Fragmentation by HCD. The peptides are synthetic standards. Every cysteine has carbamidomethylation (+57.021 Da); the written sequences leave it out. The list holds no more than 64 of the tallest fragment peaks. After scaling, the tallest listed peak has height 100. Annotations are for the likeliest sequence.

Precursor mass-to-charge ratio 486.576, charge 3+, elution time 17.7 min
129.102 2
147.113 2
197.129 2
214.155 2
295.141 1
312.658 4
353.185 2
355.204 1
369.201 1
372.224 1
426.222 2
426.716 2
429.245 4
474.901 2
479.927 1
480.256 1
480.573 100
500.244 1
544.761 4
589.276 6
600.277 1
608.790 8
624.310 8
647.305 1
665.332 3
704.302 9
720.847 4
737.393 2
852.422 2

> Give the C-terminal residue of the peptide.
Lysine, symbol K.

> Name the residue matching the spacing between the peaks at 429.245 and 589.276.
The residue mass of cysteine (C) with carbamidomethylation is 160.031, which matches the gap of 160.031.

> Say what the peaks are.
147.113: y1 +K; 372.224: y3 +PQ; 429.245: y4 +G; 589.276: y5 +C; 295.141: y5++; 704.302: y6 +D; 544.761: y9++ +RDL; 608.790: y10++ +Q; 665.332: y11++ +L; 129.102: y1-H2O; 600.277: y10-NH3++; 353.185: b3-NH3; 624.310: b5-NH3; 312.658: b5-NH3++; 737.393: b6-NH3; 369.201: b6-NH3++; 852.422: b7-NH3; 426.222: b7-H2O++; 426.716: b7-NH3++; 647.305: b11-H2O++; 214.155: a2; 480.573: parent-H2O+++; 500.244: internal RDLD

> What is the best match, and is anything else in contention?
QLQRDLDCGPQK
Assignment confidence: near certain, 99%

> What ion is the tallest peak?
You are looking at parent-H2O+++ at m/z 480.573, which corresponds to the whole peptide after loss of water.